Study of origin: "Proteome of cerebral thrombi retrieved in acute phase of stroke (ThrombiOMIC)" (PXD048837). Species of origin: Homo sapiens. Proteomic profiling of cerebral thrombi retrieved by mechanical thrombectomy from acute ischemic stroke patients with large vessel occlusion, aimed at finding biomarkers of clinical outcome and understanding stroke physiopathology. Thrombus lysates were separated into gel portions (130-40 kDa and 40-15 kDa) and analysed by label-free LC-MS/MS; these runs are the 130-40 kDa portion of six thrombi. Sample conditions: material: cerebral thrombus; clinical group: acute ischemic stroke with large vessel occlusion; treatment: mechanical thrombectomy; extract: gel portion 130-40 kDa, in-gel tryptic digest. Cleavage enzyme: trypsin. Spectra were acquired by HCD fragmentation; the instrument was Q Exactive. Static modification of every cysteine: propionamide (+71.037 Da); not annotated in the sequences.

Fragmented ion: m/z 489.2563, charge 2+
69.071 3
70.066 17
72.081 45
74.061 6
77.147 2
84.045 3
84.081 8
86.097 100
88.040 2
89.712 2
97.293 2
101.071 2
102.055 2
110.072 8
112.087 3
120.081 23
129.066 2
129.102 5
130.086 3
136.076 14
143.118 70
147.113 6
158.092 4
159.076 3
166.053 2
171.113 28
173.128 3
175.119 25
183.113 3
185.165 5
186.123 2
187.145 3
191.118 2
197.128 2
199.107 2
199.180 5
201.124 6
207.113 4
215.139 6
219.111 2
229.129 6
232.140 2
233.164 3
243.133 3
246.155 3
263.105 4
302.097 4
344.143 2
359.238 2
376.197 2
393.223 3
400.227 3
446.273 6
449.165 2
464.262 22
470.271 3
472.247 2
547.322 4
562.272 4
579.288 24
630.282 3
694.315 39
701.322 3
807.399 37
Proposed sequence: AVIDDAFAR 99%
Modifications: none | Formula: C43H68N12O14 | Precursor mass error: +0.3 ppm | Matched intensity: 72% | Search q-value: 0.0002 | Source protein: Matrix metalloproteinase-9 (MMP9, P14780) | Residues: 135-143 | Residues whose order the peaks leave open: A1-V2
Matched peaks:
immonium V: 72.08
immonium L/I: 86.10
immonium D: 88.04
immonium R-17: 112.09
immonium F: 120.08
a2: 143.12
y1-17: 158.09
b2: 171.11
y1: 175.12
AF-28 internal: 191.12
AF internal: 219.11
y2-17: 229.13
y2: 246.16
DDA internal: 302.10
IDD internal: 344.14
y3-17: 376.20
y3: 393.22
DDAF internal: 449.17
y4: 464.26
y5: 579.29
y6: 694.32
y7: 807.40